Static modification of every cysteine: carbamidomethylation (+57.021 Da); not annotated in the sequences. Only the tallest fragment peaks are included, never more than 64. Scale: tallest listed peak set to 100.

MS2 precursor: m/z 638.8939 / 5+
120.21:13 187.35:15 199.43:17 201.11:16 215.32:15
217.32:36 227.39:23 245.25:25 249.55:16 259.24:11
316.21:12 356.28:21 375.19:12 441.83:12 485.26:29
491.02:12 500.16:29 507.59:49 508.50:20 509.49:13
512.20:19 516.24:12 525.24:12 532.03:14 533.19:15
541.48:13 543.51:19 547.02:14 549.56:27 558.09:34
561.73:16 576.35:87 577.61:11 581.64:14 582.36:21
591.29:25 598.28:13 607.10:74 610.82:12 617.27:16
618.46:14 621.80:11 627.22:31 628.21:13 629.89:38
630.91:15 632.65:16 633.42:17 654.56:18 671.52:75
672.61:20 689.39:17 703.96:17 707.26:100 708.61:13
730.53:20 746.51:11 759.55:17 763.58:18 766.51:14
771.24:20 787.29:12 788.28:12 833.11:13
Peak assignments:
375.19 y3+ +AER
512.20 y4+ +H
627.22 y5+ +D
607.10 y10++
671.52 y11++ +E
201.11 b2+ +EA
703.96 b13++
833.11 b15++ +EE
628.21 y5+ 13C
Best candidate: EAGHGTQKEEIPEEELAEDVEEIDHAER selected as M+1 (prob. 60%); alternatively EAGHGTQ[Deamidated]KEEIPEEELAEDVEEIDHAER (prob. 15%); alternatively another sequence or form (prob. 25%)

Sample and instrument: Organisms in this study: Homo sapiens and Mus musculus. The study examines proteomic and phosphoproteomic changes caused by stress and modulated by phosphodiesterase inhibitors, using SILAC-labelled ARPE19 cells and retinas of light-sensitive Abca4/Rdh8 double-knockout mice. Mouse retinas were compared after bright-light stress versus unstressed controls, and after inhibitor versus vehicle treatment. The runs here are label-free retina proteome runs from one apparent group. The sample: genotype: Abca4-/-Rdh8-/- double knockout; material: retina. Digestion: trypsin. Fragmentation by HCD; spectra measured on Orbitrap Fusion Lumos. MS2 resolution: low (0.5 m/z tolerance).